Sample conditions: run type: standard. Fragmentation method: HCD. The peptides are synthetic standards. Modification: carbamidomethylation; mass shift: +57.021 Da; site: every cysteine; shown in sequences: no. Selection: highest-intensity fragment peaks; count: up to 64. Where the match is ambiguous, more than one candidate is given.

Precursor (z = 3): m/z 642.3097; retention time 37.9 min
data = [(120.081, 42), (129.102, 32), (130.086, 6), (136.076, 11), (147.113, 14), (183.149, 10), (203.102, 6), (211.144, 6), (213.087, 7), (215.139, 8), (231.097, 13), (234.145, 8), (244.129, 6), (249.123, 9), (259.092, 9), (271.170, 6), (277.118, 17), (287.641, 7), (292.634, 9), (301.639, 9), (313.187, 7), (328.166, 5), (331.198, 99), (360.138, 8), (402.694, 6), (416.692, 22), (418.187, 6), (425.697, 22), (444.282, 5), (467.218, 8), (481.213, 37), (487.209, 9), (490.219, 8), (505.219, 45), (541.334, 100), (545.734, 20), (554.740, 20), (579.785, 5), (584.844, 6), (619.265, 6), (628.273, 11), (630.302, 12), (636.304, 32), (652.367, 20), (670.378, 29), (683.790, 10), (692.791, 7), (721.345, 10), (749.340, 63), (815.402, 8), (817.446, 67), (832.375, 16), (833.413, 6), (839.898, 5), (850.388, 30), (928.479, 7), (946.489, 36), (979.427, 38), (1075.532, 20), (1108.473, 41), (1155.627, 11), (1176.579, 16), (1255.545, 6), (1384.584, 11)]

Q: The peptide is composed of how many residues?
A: Its length is 16 residues.

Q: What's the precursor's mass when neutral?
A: In daltons, 1923.907, from (m/z − 1.00728) × 3.

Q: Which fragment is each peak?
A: 120.08 imm(F), 129.10 y1-H2O, 130.09 y1-NH3, 147.11 y1, 183.15 int PL-CO, 203.10 int TE-CO, 211.14 int PL, 213.09 int TE-H2O, 231.10 int TE, 234.15 y2, 249.12 int FT, 259.09 int EE, 271.17 y5++, 277.12 int EF, 292.63 b5-H2O++, 301.64 b5++, 313.19 y3-H2O, 331.20 y3, 360.14 int TEE, 416.69 b7-H2O++, 418.19 b3, 425.70 b7++, 444.28 y4, 481.21 b8-H2O++, 487.21 b4-H2O, 490.22 b8++, 505.22 b4, 541.33 y5, 545.73 b9-H2O++, 554.74 b9++, 579.79 y10-H2O++, 619.27 b10-H2O++, 628.27 b10++, 636.30 precursor-H2O+++, 652.37 y6-H2O, 670.38 y6, 683.79 b11-H2O++, 692.79 b11++, 721.35 a6, 749.34 b6, 817.45 y7, 832.38 b7-H2O, 850.39 b7, 928.48 y8-H2O, 946.49 y8, 979.43 b8, 1075.53 y9, 1108.47 b9, 1176.58 y10, 1255.55 b10, 1384.58 b11

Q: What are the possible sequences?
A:
  RTCSPFTEEFEPLPSK (99%)

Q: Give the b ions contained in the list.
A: b3, b4, b5, b6, b7, b8, b9, b10 and b11.

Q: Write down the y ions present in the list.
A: y1, y2, y3, y4, y5, y6, y7, y8, y9 and y10.

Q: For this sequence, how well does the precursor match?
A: By calculation the m/z is 642.3085, which means an error of +1.9 ppm.